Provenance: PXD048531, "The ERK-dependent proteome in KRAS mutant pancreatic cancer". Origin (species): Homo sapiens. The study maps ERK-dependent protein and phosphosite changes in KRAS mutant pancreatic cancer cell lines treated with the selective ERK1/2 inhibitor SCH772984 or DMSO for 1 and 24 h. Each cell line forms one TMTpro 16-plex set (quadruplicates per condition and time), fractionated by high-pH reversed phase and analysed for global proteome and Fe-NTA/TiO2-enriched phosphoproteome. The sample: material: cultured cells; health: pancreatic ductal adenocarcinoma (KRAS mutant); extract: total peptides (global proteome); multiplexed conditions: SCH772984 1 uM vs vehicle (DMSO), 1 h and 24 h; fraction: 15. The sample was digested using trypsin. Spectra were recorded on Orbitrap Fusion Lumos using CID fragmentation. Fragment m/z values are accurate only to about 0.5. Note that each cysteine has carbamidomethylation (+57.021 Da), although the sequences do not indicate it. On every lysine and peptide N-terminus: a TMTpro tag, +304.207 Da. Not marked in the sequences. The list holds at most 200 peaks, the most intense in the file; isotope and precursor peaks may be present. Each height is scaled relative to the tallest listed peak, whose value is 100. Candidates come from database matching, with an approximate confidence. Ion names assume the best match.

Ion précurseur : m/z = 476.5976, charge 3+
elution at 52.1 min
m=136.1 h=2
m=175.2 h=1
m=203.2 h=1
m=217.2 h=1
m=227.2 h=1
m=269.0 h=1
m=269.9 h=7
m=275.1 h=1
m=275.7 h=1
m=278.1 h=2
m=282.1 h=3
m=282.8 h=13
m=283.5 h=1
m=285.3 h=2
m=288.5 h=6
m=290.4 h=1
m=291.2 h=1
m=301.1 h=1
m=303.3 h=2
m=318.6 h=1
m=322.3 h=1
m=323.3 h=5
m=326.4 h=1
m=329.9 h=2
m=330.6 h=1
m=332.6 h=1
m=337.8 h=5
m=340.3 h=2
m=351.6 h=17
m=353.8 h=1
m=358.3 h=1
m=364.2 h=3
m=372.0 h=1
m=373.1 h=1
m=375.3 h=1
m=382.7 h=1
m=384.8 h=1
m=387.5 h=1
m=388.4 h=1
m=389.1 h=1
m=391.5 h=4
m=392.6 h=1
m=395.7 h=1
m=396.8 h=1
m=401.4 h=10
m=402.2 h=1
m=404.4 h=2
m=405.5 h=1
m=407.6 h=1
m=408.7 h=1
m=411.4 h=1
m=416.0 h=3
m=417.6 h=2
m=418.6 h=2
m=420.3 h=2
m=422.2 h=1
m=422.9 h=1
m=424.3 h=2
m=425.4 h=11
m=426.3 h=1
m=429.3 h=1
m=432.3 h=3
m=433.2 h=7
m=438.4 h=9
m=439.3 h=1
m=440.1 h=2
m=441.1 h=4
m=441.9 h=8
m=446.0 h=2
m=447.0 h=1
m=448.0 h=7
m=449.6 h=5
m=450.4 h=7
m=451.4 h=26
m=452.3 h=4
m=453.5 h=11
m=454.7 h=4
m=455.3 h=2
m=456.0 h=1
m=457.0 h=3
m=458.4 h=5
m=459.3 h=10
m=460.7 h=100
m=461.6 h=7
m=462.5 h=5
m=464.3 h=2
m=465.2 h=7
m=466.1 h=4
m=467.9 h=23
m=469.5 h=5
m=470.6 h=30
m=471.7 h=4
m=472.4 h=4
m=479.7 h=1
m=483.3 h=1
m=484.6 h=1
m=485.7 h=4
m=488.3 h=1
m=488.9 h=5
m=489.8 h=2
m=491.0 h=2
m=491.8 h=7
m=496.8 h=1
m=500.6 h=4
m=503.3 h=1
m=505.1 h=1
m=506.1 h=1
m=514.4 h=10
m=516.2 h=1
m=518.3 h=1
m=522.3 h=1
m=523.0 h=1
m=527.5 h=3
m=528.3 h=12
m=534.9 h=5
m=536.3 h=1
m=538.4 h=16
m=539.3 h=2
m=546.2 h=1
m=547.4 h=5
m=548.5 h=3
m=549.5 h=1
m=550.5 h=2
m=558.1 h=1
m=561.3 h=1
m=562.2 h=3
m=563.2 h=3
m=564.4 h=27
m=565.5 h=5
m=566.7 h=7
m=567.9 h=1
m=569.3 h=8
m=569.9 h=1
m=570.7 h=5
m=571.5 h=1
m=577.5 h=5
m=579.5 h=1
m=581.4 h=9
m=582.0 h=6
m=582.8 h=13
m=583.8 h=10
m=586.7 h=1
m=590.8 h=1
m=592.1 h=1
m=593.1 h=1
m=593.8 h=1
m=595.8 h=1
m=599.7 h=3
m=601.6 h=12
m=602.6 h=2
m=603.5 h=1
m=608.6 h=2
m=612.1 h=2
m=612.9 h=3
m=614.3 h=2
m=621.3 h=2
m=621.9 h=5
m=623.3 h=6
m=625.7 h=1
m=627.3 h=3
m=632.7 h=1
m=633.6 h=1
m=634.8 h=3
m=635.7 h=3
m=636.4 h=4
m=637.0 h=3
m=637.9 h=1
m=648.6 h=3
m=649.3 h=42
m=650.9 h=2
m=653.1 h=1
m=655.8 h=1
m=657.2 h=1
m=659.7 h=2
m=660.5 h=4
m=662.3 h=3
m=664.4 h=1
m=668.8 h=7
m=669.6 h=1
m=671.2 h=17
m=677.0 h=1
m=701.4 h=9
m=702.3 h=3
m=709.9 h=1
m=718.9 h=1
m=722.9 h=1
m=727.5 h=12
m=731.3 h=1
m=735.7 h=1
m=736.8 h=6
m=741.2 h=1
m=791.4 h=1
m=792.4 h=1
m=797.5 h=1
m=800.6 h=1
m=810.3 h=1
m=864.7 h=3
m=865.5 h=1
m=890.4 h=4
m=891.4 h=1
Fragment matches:
282.8 → b2^2
351.6 → y5^2
401.4 → y3
465.2 → b1
470.6 → p-18^3
514.4 → b5^2
538.4 → y4
539.3 → y4 iso1
564.4 → b2
565.5 → b2 iso1
701.4 → y5
702.3 → y5 iso1
727.5 → b3
864.7 → y6
865.5 → y6 iso1
890.4 → b4
891.4 → b4 iso1
Best match: CVYYHILR
Conf.: 99%
Modifications: only the fixed ones
Error: -0.4 ppm
Cleavages seen: 5 of 7
Protein: Evolutionarily conserved signaling intermediate in Toll pathway, mitochondrial (ECSIT, Q9BQ95)
Order taken from the database: I6-R8